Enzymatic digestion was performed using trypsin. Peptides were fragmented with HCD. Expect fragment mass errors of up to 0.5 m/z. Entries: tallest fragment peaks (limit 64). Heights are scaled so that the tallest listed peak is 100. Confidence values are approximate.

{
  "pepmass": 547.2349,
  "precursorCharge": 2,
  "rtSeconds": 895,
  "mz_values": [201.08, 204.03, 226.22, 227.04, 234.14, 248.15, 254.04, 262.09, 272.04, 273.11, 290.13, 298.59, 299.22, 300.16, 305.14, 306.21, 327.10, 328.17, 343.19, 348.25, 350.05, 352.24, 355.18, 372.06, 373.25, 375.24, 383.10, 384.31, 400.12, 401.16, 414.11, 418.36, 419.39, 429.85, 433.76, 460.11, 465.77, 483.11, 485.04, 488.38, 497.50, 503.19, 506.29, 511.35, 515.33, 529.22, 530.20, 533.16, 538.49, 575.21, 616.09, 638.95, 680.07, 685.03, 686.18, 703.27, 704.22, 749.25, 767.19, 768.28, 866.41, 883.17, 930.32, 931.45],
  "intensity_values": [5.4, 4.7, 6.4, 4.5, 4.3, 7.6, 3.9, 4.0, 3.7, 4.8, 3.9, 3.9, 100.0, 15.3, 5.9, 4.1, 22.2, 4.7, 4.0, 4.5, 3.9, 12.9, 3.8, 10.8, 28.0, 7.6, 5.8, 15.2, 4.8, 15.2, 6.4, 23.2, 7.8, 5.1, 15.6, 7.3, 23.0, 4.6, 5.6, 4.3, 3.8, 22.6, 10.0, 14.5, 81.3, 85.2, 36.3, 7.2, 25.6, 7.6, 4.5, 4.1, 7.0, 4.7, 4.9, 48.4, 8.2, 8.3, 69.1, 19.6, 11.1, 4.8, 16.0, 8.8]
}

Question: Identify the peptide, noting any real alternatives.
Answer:
* YYSM[+15.9949]DRDK (firm)

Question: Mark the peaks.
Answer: 262.09 (y2), 299.22 (a2), 327.10 (b2), 384.31 (y6^2), 400.12 (y3-H2O), 401.16 (y3-NH3), 414.11 (b3), 418.36 (y3), 419.39 (y3 13C), 465.77 (y7^2), 538.49 (p-H2O^2), 749.25 (y6-H2O), 767.19 (y6), 768.28 (y6 13C), 930.32 (y7), 931.45 (y7 13C)

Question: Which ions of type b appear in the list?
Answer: b2 and b3.

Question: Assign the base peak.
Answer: Peak m/z 299.22 -> a2: the first 2 residues (YY), charge 1+, minus CO.

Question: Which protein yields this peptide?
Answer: 2,3-bisphosphoglycerate-independent phosphoglycerate mutase (gpmI, P39773), residues 186 to 193.